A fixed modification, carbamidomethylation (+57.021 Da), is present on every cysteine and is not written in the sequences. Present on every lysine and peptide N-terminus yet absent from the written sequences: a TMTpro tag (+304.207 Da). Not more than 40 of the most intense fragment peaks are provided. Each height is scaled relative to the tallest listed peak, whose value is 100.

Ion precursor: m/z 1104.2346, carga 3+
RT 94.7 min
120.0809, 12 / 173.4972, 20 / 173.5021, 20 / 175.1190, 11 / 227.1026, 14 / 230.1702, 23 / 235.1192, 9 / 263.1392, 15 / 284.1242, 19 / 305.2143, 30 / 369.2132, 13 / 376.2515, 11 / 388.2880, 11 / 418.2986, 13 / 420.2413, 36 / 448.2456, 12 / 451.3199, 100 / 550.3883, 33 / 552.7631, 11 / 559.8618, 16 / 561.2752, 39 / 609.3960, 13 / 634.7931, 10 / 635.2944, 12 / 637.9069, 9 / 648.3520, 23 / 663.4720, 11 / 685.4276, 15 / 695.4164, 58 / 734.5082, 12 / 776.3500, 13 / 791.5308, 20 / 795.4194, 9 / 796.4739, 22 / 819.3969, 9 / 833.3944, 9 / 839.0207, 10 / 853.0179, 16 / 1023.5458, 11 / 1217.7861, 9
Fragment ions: 120.0809 (imm(F)) | 284.1242 (internal-PEG) | 305.2143 (tag ion) | 420.2413 (b1) | 451.3199 (y1) | 550.3883 (y2) | 648.3520 (b3) | 663.4720 (y3) | 734.5082 (y4) | 791.5308 (y5) | 795.4194 (b4)
Interpretation: DLDFM[Oxidation]QDM[Oxidation]PEGLLLDSDTFGALVK (prob. 90%)
Molecular formula: C134[13C]14H234N28[15N]4O48S2
Calculated mass: 3309.6646 Da
Precursor error: +5.3 ppm
Intensity explained: 40%
Bond coverage: 8 of 23
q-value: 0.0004
Taxon: Rattus norvegicus
Precursor neutral mass: 3309.682 Da
Order taken from the database: L2-D3, M5-F19

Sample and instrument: The sample comes from Rattus norvegicus. The sample: material: whole brain. Cleavage enzyme: trypsin. Instrument used: Orbitrap Fusion. Fragmentation used: HCD.